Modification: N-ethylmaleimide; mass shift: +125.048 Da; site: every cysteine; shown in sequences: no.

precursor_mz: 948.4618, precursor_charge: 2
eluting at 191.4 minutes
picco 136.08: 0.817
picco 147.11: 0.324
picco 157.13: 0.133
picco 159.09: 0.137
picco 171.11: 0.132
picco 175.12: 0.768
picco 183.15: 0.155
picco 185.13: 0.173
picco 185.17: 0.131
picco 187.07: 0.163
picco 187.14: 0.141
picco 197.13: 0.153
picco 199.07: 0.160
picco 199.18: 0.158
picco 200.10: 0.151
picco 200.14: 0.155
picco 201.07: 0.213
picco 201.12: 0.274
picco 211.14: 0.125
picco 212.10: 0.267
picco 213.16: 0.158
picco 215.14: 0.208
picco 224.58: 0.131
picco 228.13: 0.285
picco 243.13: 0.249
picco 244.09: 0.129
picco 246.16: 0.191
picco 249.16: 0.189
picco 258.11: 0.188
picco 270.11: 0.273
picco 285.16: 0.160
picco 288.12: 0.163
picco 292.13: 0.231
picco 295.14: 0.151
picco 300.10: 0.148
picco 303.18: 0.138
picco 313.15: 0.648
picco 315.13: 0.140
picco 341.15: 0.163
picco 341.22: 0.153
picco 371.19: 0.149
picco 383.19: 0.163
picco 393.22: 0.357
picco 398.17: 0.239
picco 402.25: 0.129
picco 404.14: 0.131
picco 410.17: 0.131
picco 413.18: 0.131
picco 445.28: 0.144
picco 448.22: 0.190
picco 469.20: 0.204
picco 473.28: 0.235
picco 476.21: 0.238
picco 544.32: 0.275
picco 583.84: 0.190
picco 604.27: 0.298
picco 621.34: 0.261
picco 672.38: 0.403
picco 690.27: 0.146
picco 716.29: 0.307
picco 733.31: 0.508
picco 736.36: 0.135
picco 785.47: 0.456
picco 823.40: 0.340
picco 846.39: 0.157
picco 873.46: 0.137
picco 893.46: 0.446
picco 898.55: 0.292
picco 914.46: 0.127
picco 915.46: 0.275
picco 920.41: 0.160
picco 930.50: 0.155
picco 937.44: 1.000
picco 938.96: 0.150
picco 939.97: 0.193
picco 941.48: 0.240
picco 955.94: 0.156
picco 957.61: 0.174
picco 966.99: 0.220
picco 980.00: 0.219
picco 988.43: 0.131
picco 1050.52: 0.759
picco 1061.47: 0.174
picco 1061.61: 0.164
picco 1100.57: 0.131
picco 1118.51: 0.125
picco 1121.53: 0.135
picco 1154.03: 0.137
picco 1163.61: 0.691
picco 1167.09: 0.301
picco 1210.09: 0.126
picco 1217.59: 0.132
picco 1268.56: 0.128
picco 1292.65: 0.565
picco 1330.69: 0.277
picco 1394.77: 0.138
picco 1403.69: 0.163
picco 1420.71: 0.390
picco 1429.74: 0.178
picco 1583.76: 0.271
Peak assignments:
175.12: y1 +R
246.16: y2 +A
393.22: y3 +F
621.34: y5 +LD
736.36: y6 +D
823.40: y7 +S
937.44: y8 +N
1050.52: y9 +I
1163.61: y10 +L
1292.65: y11 +E
1420.71: y12 +Q
1583.76: y13 +Y
212.10: b2 +[Delta:H(2)C(2)]-QG
313.15: b3 +T
476.21: b4 +Y
604.27: b5 +Q
733.31: b6 +E
846.39: b7 +L
920.41: y8-17
1403.69: y12-17
295.14: b3-18
716.29: b6-17
941.48: b8-18
285.16: a3
448.22: a4
200.14: int. IN-28
215.14: int. EL-28
228.13: int. IN
243.13: int. EL
258.11: int. QE
292.13: int. YQ
341.22: int. LIN
371.19: int. QEL
136.08: Imm-Y
Match: [Delta:H(2)C(2)]-QGTYQELINSDLDFAR
Estimated confidence: 0.90
Next best: -
PTMs: an acetaldehyde adduct on the N-terminus
Precursor neutral mass: 1894.909 Da
Order taken from the database: Q1-G2, L12-D13

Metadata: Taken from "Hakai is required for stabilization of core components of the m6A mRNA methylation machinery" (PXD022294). Sample from Drosophila melanogaster. Recorded for this sample: strain: S2R+; material: cells; genotype: control knockdown (lacZ dsRNA). The digestion used trypsin. Acquired on Q Exactive Plus with HCD.